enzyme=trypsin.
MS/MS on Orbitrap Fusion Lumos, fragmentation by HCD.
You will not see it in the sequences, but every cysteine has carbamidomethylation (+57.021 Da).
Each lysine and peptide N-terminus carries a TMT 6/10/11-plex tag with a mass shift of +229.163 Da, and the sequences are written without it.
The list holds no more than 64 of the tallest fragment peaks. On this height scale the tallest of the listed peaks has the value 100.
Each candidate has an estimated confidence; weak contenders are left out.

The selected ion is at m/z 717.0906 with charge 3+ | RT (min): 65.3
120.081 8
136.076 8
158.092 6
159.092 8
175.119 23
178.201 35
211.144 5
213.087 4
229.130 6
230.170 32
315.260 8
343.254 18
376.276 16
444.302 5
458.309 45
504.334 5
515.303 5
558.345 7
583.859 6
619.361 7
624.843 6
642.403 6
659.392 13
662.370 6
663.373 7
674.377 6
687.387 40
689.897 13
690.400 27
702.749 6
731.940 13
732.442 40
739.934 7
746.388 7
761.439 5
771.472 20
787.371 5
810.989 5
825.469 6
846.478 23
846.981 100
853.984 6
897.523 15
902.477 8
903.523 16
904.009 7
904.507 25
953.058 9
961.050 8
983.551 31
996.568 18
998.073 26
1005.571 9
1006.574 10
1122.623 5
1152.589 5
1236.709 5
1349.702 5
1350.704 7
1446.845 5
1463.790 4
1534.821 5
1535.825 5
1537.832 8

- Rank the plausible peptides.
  {"LTGGEPLIRPDVVDIVAR": 0.99}

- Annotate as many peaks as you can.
  175.119 → y1 +R
458.309 → y4 +IVA
771.472 → y7 +VVD
983.551 → y9 +PD
731.940 → y13++
904.009 → y17++
343.254 → b1 +L
444.302 → b2 +T
558.345 → b4 +GG
687.387 → b5 +E
897.523 → b7 +PL
583.859 → b9++ +IR
689.897 → b11++ +PD
846.478 → b14++ +VVD
158.092 → y1-NH3
229.130 → y2-NH3
1122.623 → y10-NH3
315.260 → a1
659.392 → a5
230.170 → whole tag

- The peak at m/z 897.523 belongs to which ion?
  m/z 897.523, ion b7, the first 7 residues (LTGGEPL), charge 1+.

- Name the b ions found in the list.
  b1, b2, b4, b5, b7, b9, b11 and b14.